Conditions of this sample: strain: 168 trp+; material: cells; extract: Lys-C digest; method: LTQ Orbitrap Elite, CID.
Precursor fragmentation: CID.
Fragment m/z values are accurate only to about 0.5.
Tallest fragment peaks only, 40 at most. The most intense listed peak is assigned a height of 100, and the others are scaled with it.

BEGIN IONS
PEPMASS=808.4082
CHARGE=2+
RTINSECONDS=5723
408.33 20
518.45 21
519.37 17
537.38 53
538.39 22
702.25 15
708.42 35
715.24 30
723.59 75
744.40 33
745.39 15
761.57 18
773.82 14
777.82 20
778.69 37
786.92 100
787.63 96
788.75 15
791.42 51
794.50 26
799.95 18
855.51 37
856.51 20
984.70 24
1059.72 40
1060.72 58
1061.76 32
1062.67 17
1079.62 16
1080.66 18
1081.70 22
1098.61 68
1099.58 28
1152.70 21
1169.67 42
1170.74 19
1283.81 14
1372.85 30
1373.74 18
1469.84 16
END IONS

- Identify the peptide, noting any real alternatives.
  AVYLANEFK(carb)ENFK
ID confidence: fairly confident

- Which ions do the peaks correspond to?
  408.33 y3 | 518.45 b5 | 537.38 y4 | 538.39 y4 M+1 | 708.42 y5 | 723.59 y11++ | 761.57 b7 | 855.51 y6 | 856.51 y6 M+1 | 984.70 y7 | 1079.62 b9 | 1080.66 y8-H2O | 1098.61 y8 | 1099.58 y8 M+1 | 1152.70 y9-NH3 | 1169.67 y9 | 1170.74 y9 M+1 | 1469.84 b12